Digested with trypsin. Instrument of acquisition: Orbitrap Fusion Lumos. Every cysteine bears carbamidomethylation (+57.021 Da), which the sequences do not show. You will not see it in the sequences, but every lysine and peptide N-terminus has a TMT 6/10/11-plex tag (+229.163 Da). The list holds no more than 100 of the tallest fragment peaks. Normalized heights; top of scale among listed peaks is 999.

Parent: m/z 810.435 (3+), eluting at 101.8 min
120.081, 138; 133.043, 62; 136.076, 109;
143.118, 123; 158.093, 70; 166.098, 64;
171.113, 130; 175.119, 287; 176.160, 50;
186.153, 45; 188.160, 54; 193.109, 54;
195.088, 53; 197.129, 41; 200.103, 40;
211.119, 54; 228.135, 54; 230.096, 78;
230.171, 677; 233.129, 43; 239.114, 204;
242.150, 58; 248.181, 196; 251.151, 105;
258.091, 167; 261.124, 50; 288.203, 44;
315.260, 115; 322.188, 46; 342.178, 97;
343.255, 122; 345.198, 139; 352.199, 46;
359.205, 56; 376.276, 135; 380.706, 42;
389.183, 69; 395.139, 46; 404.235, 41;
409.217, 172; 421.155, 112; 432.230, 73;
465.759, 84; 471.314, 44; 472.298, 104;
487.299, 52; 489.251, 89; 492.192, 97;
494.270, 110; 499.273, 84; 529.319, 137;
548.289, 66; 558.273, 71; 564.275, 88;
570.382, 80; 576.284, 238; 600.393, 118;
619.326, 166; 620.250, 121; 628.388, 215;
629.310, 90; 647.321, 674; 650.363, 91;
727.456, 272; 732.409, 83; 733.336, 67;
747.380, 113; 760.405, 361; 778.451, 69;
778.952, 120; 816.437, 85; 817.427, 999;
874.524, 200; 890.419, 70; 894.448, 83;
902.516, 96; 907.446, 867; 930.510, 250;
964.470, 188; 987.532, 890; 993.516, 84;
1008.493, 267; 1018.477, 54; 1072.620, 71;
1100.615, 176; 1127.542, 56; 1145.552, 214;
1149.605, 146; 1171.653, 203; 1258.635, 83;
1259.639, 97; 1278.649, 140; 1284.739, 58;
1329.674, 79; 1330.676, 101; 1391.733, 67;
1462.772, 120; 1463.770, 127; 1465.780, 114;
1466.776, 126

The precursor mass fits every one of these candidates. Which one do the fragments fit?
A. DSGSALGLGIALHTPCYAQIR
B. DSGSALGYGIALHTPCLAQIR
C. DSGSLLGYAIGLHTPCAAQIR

The answer is A. Matched b and y ions: 21 for A, 13 for B and 7 for C.

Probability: 0.99
Identified fragments: 817.427 b7+ | 987.532 b9+ | 907.446 y7+ | 230.171 intact tag | 647.321 b5+ | 760.405 b6+ | 175.119 y1+ | 1008.493 y8+ | 930.510 b8+ | 576.284 b4+ | 1145.552 y9+ | 239.114 internal HT | 1171.653 b11+ | 1100.615 b10+ | 258.091 internal PC | 619.326 a5+ | 345.198 b1+ | 171.113 internal LG | 143.118 internal LG-CO | 620.250 internal PCYAQ | 421.155 internal PCY | 136.076 immonium Y | 251.151 internal LH | 1330.676 y11+ isotope | 1259.639 y10+ isotope | 492.192 internal PCYA | 902.516 a8+ | 650.363 y5+ | 629.310 b5-H2O+ | 489.251 b3+ | 564.275 y9-H2O++ | 732.409 a6+ | 1258.635 y10+ | 1329.674 y11+ | 230.096 internal PC-CO | 432.230 b2+ | 1072.620 a10+ | 558.273 b4-H2O+ | 158.093 y1-NH3+ | 890.419 y7-NH3+ | 733.336 internal PCYAQI | 548.289 a4+ | 133.043 immonium C(cam) | 1284.739 b12+ | 242.150 internal QI | 1127.542 y9-H2O+ | 211.119 internal HT-CO | 228.135 internal GLG | 487.299 y4+ | 395.139 internal CYA | 352.199 internal LHT | 322.188 internal ALH | 288.203 y2+ | 404.235 a2+ | 200.103 internal AQ
Likely co-fragmented peptide: LEGVVFPYQPSR [z=2] - 359.205 y3+ | 472.298 b2+ | 529.319 b3+ | 628.388 b4+ | 727.456 b5+ | 747.380 y6+ | 874.524 b6+ | 894.448 y7+ | 993.516 y8+ | 1149.605 y10+ | 1278.649 y11+